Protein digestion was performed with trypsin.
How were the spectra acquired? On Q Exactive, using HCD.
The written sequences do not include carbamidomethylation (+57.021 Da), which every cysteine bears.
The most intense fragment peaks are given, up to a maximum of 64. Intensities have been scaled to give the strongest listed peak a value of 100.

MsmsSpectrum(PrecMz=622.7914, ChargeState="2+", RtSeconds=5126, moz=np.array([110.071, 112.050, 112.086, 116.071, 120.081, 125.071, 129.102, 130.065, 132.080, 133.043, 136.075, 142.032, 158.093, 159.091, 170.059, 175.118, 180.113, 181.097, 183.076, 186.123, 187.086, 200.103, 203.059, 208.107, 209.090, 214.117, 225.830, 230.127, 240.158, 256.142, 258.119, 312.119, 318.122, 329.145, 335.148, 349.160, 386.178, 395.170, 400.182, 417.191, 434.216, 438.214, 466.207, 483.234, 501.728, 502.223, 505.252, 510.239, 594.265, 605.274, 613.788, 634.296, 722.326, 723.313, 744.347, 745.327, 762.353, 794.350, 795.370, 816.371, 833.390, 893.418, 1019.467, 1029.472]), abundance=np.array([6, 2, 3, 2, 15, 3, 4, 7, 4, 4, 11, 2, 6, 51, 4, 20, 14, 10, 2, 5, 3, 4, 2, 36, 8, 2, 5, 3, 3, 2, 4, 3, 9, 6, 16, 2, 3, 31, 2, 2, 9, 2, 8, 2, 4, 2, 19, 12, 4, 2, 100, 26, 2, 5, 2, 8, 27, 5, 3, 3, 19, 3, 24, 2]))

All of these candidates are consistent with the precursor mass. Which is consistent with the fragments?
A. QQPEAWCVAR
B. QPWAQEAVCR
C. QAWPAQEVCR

Select B (QPWAQEAVCR). How many b and y ions match? 2 for A, 10 for B and 7 for C.

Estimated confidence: 99%
Fragment annotation: {"imm. R-NH3": 112.086, "imm. C(cam)": 133.043, "y1-NH3": 158.093, "imm. W": 159.091, "y1": 175.118, "int(AQ)": 200.103, "b2-H2O": 208.107, "b2-NH3": 209.090, "y2-NH3": 318.122, "int(AQE)": 329.145, "y2": 335.148, "int(WAQ)": 386.178, "b3-NH3": 395.170, "int(AQEA)": 400.182, "y3-NH3": 417.191, "y3": 434.216, "b4-NH3": 466.207, "b4": 483.234, "y8-NH3^2": 501.728, "y4": 505.252, "y8^2": 510.239, "b5-NH3": 594.265, "p-H2O^2": 613.788, "y5": 634.296, "b6-H2O": 722.326, "b6-NH3": 723.313, "y6-H2O": 744.347, "y6-NH3": 745.327, "y6": 762.353, "b7-NH3": 794.350, "y7-NH3": 816.371, "y7": 833.390, "b8-NH3": 893.418, "y8": 1019.467}